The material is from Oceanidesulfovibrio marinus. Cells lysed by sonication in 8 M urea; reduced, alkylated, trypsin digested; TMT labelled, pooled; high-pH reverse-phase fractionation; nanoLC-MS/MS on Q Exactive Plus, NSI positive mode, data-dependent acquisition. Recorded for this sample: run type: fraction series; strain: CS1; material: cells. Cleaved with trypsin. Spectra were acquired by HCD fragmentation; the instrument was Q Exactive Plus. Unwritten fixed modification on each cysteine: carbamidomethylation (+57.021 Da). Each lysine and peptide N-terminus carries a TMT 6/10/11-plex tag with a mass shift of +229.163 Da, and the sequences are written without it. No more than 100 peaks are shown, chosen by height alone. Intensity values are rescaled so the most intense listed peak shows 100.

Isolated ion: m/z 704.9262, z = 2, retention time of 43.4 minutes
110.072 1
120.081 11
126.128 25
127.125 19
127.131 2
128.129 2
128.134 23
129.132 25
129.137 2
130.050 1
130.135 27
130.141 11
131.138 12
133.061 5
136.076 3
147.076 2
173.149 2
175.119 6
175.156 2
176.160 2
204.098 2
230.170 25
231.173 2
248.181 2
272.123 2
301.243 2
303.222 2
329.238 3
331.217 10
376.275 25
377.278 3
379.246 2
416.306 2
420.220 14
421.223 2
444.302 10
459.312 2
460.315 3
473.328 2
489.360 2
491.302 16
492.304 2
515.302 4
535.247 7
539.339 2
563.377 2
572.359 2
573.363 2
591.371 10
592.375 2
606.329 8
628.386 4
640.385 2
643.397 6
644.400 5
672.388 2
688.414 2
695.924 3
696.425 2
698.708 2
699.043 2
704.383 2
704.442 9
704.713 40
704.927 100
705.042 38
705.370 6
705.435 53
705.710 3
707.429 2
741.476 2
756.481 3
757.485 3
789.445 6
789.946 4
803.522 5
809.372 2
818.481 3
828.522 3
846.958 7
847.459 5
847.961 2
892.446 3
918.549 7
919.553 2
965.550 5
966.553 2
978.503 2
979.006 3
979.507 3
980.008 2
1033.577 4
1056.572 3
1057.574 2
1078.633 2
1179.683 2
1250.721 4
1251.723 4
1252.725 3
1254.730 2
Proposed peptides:
* TIFIVDDK, 99%
Explained intensity: 63%
Cleavages seen: 6 of 7
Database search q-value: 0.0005
Protein: Branched-chain amino acid ABC transporter substrate-binding protein (DQK91_04950, A0A6P1ZNW6)
Protein positions: 166-173
Protein's organism: Oceanidesulfovibrio marinus
Measured neutral mass: 1407.838 Da
Order not shown by the fragments: I4-V5
Ion assignments:
m/z 376.275: y1
m/z 491.302: y2
m/z 606.329: y3
m/z 818.481: y5
m/z 965.550: y6
m/z 1078.633: y7
m/z 331.217: b1
m/z 444.302: b2
m/z 591.371: b3
m/z 803.522: b5
m/z 918.549: b6
m/z 1033.577: b7
m/z 303.222: a1
m/z 416.306: a2
m/z 563.377: a3
m/z 695.924: prec-18^2
m/z 704.927: prec^2
m/z 120.081: immonium F
m/z 230.170: cleaved tag
m/z 126.128: reporter ion
m/z 127.125: reporter ion
m/z 127.131: reporter ion
m/z 128.129: reporter ion
m/z 128.134: reporter ion
m/z 129.132: reporter ion
m/z 129.137: reporter ion
m/z 130.135: reporter ion
m/z 130.141: reporter ion
m/z 131.138: reporter ion
m/z 231.173: cleaved tag isotope
m/z 377.278: y1 isotope
m/z 492.304: y2 isotope
m/z 592.375: b3 isotope
m/z 696.425: prec-18^2 isotope
m/z 705.435: prec^2 isotope
m/z 919.553: b6 isotope
m/z 966.553: y6 isotope